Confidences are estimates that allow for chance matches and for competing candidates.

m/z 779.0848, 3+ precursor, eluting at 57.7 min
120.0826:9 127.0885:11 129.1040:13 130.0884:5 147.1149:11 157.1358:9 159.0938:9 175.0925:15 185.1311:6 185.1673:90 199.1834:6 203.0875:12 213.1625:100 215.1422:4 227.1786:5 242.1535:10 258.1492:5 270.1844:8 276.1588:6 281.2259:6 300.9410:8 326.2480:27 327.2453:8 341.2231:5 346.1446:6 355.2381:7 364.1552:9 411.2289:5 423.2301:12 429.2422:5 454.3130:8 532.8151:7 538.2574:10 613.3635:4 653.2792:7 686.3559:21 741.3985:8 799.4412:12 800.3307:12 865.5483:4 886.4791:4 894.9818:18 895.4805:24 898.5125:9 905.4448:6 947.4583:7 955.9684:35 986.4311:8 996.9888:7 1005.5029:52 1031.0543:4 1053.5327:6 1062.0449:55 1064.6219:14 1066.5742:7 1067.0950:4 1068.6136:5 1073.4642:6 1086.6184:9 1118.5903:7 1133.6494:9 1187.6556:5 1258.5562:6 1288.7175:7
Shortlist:
- VLIVTNRPAIANSWFDDFEK - 99%
Chemical formula: C108H163N27O31 | Precursor error: +13.6 ppm | Bond coverage: 13 of 19 | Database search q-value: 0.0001 | Neutral mass: 2334.233 Da
Peak assignments: 120.0826 -> Imm-F, 129.1040 -> y1-H2O, 130.0884 -> y1-NH3, 147.1149 -> y1, 157.1358 -> int(AI-CO), 159.0938 -> Imm-W, 185.1311 -> int(AI), 185.1673 -> a2, 199.1834 -> int(LI-CO), 213.1625 -> b2, 227.1786 -> int(LI), 258.1492 -> y2-H2O, 276.1588 -> y2, 326.2480 -> b3, 423.2301 -> y3, 538.2574 -> y4, 653.2792 -> y5, 905.4448 -> y15 2+, 947.4583 -> y16-NH3 2+, 955.9684 -> y16 2+, 986.4311 -> y7, 996.9888 -> y17-NH3 2+, 1005.5029 -> y17 2+, 1053.5327 -> y18-NH3 2+, 1062.0449 -> y18 2+, 1073.4642 -> y8, 1118.5903 -> y19 2+, 1258.5562 -> y10

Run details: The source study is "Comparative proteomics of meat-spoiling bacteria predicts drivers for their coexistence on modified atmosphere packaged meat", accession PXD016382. Recorded for this sample: material: bacterial cells; medium: meat simulation medium; time: exponential growth phase. The sample was digested using trypsin. The instrument in this experiment was Q Exactive HF-X; ions were fragmented by HCD.